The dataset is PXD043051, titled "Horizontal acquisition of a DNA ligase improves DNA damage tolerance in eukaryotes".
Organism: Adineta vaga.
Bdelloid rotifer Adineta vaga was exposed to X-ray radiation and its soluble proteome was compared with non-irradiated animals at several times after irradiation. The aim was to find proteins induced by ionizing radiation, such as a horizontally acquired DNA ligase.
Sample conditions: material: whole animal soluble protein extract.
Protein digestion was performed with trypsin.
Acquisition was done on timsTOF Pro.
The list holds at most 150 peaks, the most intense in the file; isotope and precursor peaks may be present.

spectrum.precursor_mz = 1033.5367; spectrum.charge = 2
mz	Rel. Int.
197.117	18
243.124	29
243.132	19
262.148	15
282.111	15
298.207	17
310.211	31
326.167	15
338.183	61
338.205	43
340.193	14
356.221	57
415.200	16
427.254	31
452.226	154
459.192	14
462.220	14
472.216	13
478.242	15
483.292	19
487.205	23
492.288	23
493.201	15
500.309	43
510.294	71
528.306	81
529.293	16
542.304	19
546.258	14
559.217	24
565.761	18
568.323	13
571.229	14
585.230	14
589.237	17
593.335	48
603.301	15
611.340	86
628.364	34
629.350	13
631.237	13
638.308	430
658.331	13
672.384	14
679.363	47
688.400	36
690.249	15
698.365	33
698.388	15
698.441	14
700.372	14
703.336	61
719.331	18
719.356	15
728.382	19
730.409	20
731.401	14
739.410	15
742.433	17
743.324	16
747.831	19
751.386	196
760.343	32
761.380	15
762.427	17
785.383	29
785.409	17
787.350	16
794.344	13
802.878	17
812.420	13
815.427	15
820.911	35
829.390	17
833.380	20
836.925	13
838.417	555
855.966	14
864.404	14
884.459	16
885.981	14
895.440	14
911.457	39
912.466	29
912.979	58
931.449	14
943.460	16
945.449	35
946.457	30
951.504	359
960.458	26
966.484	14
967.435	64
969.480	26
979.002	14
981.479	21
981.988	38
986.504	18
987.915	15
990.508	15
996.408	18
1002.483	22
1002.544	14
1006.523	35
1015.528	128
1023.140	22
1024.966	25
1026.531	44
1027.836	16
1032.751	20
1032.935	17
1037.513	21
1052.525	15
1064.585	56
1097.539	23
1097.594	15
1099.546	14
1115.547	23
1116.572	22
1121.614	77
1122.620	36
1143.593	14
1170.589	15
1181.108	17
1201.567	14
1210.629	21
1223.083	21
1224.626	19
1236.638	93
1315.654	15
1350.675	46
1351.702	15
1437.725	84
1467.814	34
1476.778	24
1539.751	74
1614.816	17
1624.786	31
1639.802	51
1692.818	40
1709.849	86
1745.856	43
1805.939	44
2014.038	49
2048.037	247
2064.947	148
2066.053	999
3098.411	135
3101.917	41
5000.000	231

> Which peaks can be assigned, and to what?
m/z 338.18: y2
m/z 452.23: y3
m/z 638.31: y4
m/z 751.39: y5
m/z 838.42: y6
m/z 951.50: y7
m/z 1064.59: y8
m/z 1121.61: y9
m/z 1236.64: y10
m/z 1350.68: y11
m/z 1437.73: y12
m/z 719.36: y12^2
m/z 1639.80: y14
m/z 243.13: b2
m/z 356.22: b3
m/z 427.25: b4
m/z 528.31: b5
m/z 629.35: b6
m/z 945.45: b9
m/z 1002.48: b10
m/z 1115.55: b11
m/z 1315.65: b13
m/z 1614.82: b15
m/z 761.38: y13-NH3^2
m/z 1692.82: y15-H2O
m/z 1805.94: y16-H2O
m/z 338.21: b3-H2O
m/z 510.29: b5-H2O
m/z 611.34: b6-H2O
m/z 698.37: b7-H2O
m/z 812.42: b8-H2O
m/z 1097.54: b11-H2O
m/z 1210.63: b12-H2O
m/z 500.31: a5
m/z 2066.05: precursor
m/z 946.46: b9 M+1
m/z 1122.62: y9 M+1

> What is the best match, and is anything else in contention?
ELIATTSNDGLLSLWNYR
Probability correct: 99%

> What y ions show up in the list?
y2, y3, y4, y5, y6, y7, y8, y9, y10, y11, y12 and y14.

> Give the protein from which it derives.
WDR19 first beta-propeller domain-containing protein (JYZ213_LOCUS1442, A0A813N688, Adineta steineri), residues 174 to 191; the same sequence is also encoded elsewhere (other genes: 4).

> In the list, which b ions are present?
b2, b3, b4, b5, b6, b9, b10, b11, b13 and b15.